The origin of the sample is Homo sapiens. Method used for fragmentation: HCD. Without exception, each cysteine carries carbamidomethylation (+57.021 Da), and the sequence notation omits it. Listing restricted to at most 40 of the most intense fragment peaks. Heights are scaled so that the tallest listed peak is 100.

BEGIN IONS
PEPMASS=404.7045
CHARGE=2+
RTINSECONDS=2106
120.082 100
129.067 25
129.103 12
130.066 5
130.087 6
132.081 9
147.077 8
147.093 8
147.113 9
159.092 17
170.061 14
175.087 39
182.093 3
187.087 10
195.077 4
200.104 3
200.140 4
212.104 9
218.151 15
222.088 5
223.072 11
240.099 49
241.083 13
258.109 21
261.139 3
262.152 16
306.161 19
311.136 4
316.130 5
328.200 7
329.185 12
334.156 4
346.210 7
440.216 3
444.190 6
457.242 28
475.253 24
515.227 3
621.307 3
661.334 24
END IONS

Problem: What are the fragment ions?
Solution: imm. F 120.082, y1-H2O 129.103, y1-NH3 130.087, y1 147.113, imm. W 159.092, QA internal 200.104, y2-H2O 200.140, y2 218.151, EQ-H2O internal 240.099, EQ internal 258.109, a2 306.161, WE internal 316.130, y3-H2O 328.200, y3-NH3 329.185, b2 334.156, y3 346.210, WEQ internal 444.190, y4-H2O 457.242, y4 475.253, WEQA internal 515.227, y5 661.334

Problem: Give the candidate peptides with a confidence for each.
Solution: FWEQAK
Estimated confidence: 99%

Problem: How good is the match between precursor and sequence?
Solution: Calc. m/z 404.7030, error +3.6 ppm.

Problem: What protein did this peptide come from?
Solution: Drebrin (DBN1, Q16643), residues 180 to 185.

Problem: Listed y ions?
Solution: y1, y2, y3, y4 and y5.

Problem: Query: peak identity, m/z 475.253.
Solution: You are looking at y4 at m/z 475.253, which corresponds to the last 4 residues (EQAK), charge 1+.